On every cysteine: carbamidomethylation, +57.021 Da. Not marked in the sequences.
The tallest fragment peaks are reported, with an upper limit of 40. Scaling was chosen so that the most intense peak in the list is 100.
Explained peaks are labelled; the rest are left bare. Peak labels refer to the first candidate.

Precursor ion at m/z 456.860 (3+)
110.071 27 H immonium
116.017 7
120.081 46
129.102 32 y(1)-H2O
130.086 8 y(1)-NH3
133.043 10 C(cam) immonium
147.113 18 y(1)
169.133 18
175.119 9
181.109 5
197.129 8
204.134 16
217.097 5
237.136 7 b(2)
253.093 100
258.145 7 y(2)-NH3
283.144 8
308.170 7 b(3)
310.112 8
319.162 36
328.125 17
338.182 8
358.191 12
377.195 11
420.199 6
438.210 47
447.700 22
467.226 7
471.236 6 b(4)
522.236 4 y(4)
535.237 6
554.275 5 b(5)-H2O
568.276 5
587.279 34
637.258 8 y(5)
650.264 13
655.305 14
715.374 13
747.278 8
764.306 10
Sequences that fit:
#1 VHAYTCDCSQK (very high, 99%)
Bonds covered: 6 of 10
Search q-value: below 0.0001
From protein: Epidermal retinol dehydrogenase 2 (SDR16C5, Q8N3Y7)
Protein positions: 92-102
Organism: Homo sapiens
Precursor neutral mass: 1367.558 Da

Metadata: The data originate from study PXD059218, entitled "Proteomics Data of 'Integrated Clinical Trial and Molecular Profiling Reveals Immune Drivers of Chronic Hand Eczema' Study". The material is from Homo sapiens. Recorded for this sample: material: skin. Enzyme: trypsin. Instrument: Orbitrap Exploris 480 (fragmentation by HCD).